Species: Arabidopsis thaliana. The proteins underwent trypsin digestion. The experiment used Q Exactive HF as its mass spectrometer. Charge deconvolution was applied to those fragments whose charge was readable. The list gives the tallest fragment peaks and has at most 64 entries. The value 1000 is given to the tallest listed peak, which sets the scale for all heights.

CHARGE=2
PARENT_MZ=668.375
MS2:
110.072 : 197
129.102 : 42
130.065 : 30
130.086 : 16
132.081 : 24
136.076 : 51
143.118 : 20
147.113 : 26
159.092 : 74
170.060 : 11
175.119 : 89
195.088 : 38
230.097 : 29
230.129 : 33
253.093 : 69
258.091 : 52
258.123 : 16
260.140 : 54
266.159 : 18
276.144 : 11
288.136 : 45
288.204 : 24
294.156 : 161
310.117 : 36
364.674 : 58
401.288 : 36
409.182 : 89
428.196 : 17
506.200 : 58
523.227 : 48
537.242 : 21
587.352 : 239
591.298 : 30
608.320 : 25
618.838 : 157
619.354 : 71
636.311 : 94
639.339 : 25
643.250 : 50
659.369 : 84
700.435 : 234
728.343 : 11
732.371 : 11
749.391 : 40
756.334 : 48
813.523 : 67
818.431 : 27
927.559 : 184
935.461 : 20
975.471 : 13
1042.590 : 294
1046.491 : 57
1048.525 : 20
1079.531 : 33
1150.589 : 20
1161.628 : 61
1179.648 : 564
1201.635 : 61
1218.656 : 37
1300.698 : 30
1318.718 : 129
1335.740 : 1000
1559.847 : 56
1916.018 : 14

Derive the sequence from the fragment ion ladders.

From precursor m/z 668.375 and charge 2+, the neutral mass comes to 1334.735 Da.

Here is the y series, read from the C-terminus and starting from water plus a proton (19.018):
y1 175.119: +156.101 = R
y2 288.204: +113.085 = L/I
y3 401.288: +113.084 = L/I
y? 587.352: +186.064 = a mass that would fit W, or A + D, or E + G
y? 700.435: +113.083 = L/I
y? 813.523: +113.088 = L/I
y? 927.559: +114.036 = N
y? 1042.590: +115.031 = D
y? 1179.648: +137.058 = H
Spacing between the final y ion and MH+: 156.09 = a mass that would fit R, or G + V

Starting from a proton (1.007), the b series reads from the N-terminus:
b? 294.156: +293.149 = a mass that would fit H + R
b? 409.182: +115.026 = D
b? 523.227: +114.045 = N
b? 636.311: +113.084 = L/I
b? 749.391: +113.080 = L/I
b? 935.461: +186.070 = a mass that would fit W, or A + D, or E + G
b? 1161.628: +226.167 = possibly L/I + L/I
MH+ less water exceeds the last b ion by 156.10, corresponding to R

Partial sequence: <156.09>HDNLL<186.070>LLR. Mass does not tell L from I, so L stands for either.

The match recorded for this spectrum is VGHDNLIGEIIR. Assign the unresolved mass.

- VG: calculated 156.090, observed 156.09
- GE: calculated 186.064, observed 186.070
Whole peptide: calculated 1334.731 Da, measured 1334.735.

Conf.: confident, 99%
Peak identities:
parent+ 1335.740
y10+ 1179.648
y9+ 1042.590
y5+ 587.352
y6+ 700.435
Imm-H 110.072
y8+ 927.559
b3+ 294.156
y11++ 618.838
b6+ 636.311
y1+ 175.119
b4+ 409.182
parent-H2O++ 659.369
internal HD 253.093
y7+ 813.523
b11+ 1161.628
b5-NH3+ 506.200
b5+ 523.227
a2+ 129.102
b7+ 749.391
internal GH 195.088
y11-H2O+ 1218.656
internal GHD 310.117
y3+ 401.288
a6+ 608.320
y2+ 288.204
b9+ 935.461
a3+ 266.159
b7-NH3+ 732.371
b3-H2O+ 276.144